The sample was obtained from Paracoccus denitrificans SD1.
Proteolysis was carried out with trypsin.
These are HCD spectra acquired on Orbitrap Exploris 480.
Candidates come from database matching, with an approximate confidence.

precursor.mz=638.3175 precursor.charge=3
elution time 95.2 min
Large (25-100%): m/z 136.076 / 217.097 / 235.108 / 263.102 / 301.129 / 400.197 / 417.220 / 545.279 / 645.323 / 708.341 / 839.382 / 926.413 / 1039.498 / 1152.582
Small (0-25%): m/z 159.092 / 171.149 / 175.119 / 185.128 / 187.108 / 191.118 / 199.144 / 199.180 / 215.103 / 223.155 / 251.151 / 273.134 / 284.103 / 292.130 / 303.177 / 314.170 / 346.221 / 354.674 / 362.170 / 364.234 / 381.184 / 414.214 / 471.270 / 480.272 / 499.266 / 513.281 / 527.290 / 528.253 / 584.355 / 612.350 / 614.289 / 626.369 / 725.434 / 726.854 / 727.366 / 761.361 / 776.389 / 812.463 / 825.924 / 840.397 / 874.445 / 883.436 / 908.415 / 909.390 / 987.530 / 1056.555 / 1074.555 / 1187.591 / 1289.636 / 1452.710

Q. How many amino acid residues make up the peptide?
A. Its length is 15 residues.

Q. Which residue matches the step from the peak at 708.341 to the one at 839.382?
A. Taking the difference yields 131.041, in agreement with methionine (M), residue mass 131.040.

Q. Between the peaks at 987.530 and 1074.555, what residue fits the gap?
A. The gap is 87.025, which matches serine (S), residue mass 87.032.

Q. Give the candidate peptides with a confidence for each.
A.
* FDVVYHLLSMYQNQR	very strong

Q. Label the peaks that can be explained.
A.
- 926.413: y7
- 263.102: b2
- 1039.498: y8
- 708.341: y5
- 1152.582: y9
- 235.108: a2
- 136.076: Y immonium
- 545.279: y4
- 400.197: y3-NH3
- 645.323: y10^2+
- 417.220: y3
- 301.129: internal YH
- 839.382: y6
- 825.924: y13^2+
- 175.119: y1
- 1289.636: y10
- 883.436: y14^2+
- 414.214: internal YHL
- 874.445: b7
- 251.151: internal HL
- 761.361: b6
- 513.281: internal VYHL
- 362.170: b3
- 499.266: internal VVYH
- 726.854: y11^2+
- 528.253: y4-NH3
- 1056.555: b9-H2O
- 314.170: internal DVV
- 273.134: internal YH-CO
- 1074.555: b9
- 215.103: internal DV
- 776.389: y12^2+
- 381.184: b6^2+
- 303.177: y2
- 223.155: internal HL-CO
- 909.390: y7-NH3
- 987.530: b8
- 199.144: internal VV
- 171.149: internal VV-CO
- 354.674: y5^2+
- 1187.591: b10-H2O
- 187.108: internal DV-CO
- 1452.710: y11
- 364.234: internal HLL
- 292.130: internal YQ

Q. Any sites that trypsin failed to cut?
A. Zero missed sites.